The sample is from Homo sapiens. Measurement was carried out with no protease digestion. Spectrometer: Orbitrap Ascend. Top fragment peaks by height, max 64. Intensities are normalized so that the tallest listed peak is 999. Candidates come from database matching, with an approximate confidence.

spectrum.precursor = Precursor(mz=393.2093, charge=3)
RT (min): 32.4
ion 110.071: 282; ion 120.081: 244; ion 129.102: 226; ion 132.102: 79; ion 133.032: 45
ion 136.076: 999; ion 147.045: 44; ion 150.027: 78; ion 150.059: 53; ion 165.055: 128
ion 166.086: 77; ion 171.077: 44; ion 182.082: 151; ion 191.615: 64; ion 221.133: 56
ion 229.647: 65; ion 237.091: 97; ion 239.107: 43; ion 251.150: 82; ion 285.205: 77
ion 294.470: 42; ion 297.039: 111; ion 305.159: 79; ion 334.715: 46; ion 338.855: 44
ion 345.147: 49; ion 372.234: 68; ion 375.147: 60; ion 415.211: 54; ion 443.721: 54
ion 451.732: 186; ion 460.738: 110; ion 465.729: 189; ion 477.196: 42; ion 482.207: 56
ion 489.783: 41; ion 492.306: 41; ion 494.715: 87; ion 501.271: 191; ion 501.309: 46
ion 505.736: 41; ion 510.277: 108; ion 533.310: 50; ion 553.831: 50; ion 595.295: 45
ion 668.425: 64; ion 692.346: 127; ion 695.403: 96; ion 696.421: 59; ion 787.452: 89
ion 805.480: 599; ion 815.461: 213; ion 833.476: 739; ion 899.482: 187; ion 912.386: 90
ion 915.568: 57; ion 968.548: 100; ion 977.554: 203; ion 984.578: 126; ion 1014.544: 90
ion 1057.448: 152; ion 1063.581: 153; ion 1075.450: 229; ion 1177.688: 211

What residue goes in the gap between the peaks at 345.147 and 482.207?
Peak-to-peak difference 137.060; matches histidine (H), residue mass 137.059.

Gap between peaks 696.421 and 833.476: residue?
Peak-to-peak difference 137.055; matches histidine (H), residue mass 137.059.

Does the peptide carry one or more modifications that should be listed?
No, none.

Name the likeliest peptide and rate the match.
RKNSPLHYY (prob. 0.99)

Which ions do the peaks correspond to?
110.071 (imm. H) | 136.076 (imm. Y) | 182.082 (y(1)) | 191.615 (b(3)-NH3^2+) | 285.205 (b(2)) | 345.147 (y(2)) | 482.207 (y(3)) | 595.295 (y(4)) | 668.425 (a(6)) | 692.346 (y(5)) | 696.421 (b(6)) | 805.480 (a(7)) | 815.461 (b(7)-H2O) | 833.476 (b(7))